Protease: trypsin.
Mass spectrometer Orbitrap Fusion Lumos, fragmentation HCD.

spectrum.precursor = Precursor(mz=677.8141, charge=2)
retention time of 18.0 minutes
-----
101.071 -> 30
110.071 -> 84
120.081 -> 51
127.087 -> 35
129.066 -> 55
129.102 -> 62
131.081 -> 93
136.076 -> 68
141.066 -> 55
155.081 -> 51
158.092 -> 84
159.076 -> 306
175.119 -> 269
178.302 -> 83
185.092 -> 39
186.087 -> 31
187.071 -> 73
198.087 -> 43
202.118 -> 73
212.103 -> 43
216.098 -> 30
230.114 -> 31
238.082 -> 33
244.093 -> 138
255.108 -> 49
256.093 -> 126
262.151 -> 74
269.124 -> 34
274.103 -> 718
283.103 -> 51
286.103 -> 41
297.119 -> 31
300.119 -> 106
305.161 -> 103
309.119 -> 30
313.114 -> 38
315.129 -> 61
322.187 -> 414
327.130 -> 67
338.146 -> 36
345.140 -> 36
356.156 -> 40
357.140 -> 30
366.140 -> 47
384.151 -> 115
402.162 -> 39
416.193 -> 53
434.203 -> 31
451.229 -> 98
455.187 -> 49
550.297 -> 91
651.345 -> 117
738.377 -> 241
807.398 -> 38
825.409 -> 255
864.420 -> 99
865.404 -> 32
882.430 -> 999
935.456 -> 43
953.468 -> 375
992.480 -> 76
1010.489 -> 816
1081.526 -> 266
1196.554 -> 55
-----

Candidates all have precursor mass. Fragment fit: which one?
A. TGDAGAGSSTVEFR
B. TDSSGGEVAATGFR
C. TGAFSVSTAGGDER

A, namely TGDAGAGSSTVEFR.

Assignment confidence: confident
Marked peaks: y8 882.430 | y10 1010.489 | b3 274.103 | y2 322.187 | y9 953.468 | b2 159.076 | y1 175.119 | y11 1081.526 | y7 825.409 | y6 738.377 | int GDA 244.093 | b3-H2O 256.093 | y5 651.345 | b5-H2O 384.151 | y2-NH3 305.161 | y8-H2O 864.420 | y3 451.229 | a2 131.081 | y4 550.297 | y1-NH3 158.092 | y10-H2O 992.480 | int DA 187.071 | b4-H2O 327.130 | int DAGA 315.129 | y12 1196.554 | int AG 129.066 | b2-H2O 141.066 | imm F 120.081 | b6-H2O 455.187 | int AGS-H2O 198.087 | y9-H2O 935.456 | b5 402.162 | y7-H2O 807.398 | b4 345.140 | y8-NH3 865.404 | y3-NH3 434.203 | int GAG 186.087 | int AGS 216.098 | int AG-CO 101.071